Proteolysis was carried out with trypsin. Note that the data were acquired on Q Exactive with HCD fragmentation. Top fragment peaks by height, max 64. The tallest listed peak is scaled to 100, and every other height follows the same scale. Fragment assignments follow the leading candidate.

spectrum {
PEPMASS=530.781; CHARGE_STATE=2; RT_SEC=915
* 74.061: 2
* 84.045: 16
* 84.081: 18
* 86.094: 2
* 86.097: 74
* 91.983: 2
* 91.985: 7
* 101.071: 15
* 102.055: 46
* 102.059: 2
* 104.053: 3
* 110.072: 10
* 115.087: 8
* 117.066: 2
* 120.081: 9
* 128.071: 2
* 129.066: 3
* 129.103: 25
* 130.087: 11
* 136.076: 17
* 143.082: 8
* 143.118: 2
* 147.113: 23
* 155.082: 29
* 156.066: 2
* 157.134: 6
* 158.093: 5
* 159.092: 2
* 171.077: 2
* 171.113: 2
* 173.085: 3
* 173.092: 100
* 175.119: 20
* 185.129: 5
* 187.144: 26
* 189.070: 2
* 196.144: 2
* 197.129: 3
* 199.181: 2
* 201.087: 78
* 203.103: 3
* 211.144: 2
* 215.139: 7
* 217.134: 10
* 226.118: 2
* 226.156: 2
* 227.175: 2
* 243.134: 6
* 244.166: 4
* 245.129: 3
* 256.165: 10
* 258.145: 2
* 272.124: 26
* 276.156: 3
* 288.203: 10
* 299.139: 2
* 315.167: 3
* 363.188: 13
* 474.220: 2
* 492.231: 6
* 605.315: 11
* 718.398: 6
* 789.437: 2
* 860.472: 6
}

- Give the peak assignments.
  y1 +K 147.113
y2 +E 276.156
y3 +S 363.188
y4 +E 492.231
y5 +L 605.315
y6 +L 718.398
y7 +A 789.437
y8 +A 860.472
b2 +AE 201.087
b3 +A 272.124
y1-H2O 129.103
y1-NH3 130.087
y2-H2O 258.145
y4-H2O 474.220
a2 173.092
internal AA-CO 115.087
internal AA 143.082
internal AL-CO 157.134
internal AL 185.129
internal LL-CO 199.181
internal LE-CO 215.139
internal LL 227.175
internal LE 243.134
internal AAL 256.165
imm. E-H2O 84.045
imm. K-NH3 84.081
imm. L/I 86.097
imm. E 102.055

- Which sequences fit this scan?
  AEAALLESEK
Estimated probability: 99%